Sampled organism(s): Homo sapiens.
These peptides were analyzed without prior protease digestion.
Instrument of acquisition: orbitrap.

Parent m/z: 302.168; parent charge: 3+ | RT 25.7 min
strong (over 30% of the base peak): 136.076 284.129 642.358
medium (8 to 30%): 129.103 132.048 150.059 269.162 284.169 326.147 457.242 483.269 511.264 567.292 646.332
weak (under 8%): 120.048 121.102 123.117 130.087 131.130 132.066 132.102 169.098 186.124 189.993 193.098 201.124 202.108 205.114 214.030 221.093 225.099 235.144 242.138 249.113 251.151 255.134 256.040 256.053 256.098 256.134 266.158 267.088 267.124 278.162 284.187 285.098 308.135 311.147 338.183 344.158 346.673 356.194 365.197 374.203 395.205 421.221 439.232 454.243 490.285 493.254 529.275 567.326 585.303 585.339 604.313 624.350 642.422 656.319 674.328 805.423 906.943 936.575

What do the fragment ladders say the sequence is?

For the precursor at m/z 302.168 in charge state 3+, the neutral mass is 903.482 Da.

y series from the C-terminal end, starting value H2O + H+ (19.018):
y1 132.102: +113.084 = L/I
y2 269.162: +137.060 = H
y3 356.194: +87.032 = S
y4 457.242: +101.048 = T
y5 585.339: +128.097 = K
y6 642.358: +57.019 = G
y7 805.423: +163.065 = Y
Beyond the last y ion, up to the whole peptide (MH+): 99.07 = V

VYGKTSHL is the matched peptide, and its calculated mass is 903.481 Da. Note that the steps do not separate L from I.

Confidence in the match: 0.99
Peak annotations:
- y1, 132.102
- imm(Y), 136.076
- int(GK), 186.124
- int(YG-CO), 193.098
- int(YG), 221.093
- int(SH), 225.099
- a2, 235.144
- y2-H2O, 251.151
- y2, 269.162
- y5-H2O++, 284.169
- int(TSH-H2O), 308.135
- int(TSH), 326.147
- y3-H2O, 338.183
- y3, 356.194
- int(GKTS), 374.203
- y4-H2O, 439.232
- int(KTSH), 454.243
- y4, 457.242
- y5-H2O, 567.326
- y5, 585.339
- y6-H2O, 624.350
- y6, 642.358
- y7, 805.423